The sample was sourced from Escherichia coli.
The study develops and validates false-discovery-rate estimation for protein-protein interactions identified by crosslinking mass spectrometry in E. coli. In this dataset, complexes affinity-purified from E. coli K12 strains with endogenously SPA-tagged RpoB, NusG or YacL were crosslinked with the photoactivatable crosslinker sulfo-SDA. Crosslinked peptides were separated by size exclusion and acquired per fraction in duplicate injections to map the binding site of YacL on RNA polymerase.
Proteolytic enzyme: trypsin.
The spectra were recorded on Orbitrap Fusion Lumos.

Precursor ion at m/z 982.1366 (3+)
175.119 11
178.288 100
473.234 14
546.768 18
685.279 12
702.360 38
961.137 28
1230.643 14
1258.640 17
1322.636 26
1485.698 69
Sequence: M[+15.9949]RHYEIVFMVHPDQSEQVPGMIER
Estimated confidence: probable, 90%
Could also be: none in contention
Mods: oxidation on M1 | Formula: C128H198N36O38S3 | Precursor error: +1.7 ppm | Intensity explained: 59% | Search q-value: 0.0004 | Protein: Small ribosomal subunit protein bS6 (rpsF, P0A4D1) | Taxon: Escherichia coli | Precursor neutral mass: 2943.388 Da
Annotated peaks:
175.119	y1
473.234	b7++
546.768	b8++
685.279	internal-PDQSEQ
702.360	y6
1258.640	b10-CH4SO
1322.636	b10
1485.698	y13